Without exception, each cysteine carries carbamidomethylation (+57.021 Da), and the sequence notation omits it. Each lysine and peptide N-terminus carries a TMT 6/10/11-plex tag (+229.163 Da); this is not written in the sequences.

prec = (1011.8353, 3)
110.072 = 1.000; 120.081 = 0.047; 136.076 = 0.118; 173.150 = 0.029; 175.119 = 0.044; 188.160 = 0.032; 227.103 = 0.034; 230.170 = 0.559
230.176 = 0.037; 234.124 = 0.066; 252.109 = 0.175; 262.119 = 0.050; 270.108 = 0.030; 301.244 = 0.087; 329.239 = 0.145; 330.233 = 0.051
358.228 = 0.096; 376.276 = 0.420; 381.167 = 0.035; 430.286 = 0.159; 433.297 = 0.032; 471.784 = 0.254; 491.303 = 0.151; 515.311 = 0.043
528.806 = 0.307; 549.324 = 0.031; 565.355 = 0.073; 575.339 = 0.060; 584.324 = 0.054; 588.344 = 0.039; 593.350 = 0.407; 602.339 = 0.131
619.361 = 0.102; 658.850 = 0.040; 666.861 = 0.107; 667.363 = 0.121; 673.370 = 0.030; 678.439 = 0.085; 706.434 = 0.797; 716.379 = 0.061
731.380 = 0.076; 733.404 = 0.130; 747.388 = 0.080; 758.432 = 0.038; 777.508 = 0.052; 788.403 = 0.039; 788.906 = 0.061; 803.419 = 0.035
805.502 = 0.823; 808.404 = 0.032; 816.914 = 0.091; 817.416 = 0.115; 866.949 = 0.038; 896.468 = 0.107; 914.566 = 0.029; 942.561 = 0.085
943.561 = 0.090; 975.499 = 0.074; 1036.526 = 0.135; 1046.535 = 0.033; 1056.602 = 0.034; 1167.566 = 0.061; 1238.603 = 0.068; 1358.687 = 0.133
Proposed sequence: VTYLVHNFEEGGGVAM[Oxidation]GMYNQDK, 90% / VTYLVHNFEEGGGVAMGM[Oxidation]YNQDK, 10%
Too few site-determining ions to place the modification firmly.
Mods: oxidation on M16
Formula: C128[13C]8H207N31[15N]2O41S2
Explained intensity: 86%
Bond coverage: 17 of 22
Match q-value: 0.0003
Taxon: Homo sapiens
Order not shown by the fragments: V14-M18
Peak identities for the first candidate:
110.072: Imm-H
120.081: Imm-F
136.076: Imm-Y
230.170: whole tag
234.124: internal NF-CO
252.109: internal HN
262.119: internal NF
301.244: a1
329.239: b1
376.276: y1
430.286: b2
471.784: b6(2+)
491.303: y2
528.806: b7(2+)
565.355: a3
575.339: b3-H2O
593.350: b3
602.339: b8(2+)
619.361: y3
666.861: b9(2+)
667.363: b9(2+) isotope
678.439: a4
706.434: b4
716.379: y4-NH3
731.380: b10(2+)
733.404: y4
777.508: a5
788.403: b12(2+)
788.906: b12(2+) isotope
805.502: b5
808.404: b13-NH3(2+)
816.914: b13(2+)
817.416: b13(2+) isotope
896.468: y5
914.566: a6
942.561: b6
943.561: b6 isotope
1056.602: b7
1167.566: y8-CH4SO
1238.603: y9-CH4SO

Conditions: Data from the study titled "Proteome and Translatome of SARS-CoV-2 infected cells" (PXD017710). Sample species: Homo sapiens. Recorded for this sample: run type: fraction series; material: cells; fraction: 5. Proteins were digested with trypsin. Measured on Q Exactive HF (HCD).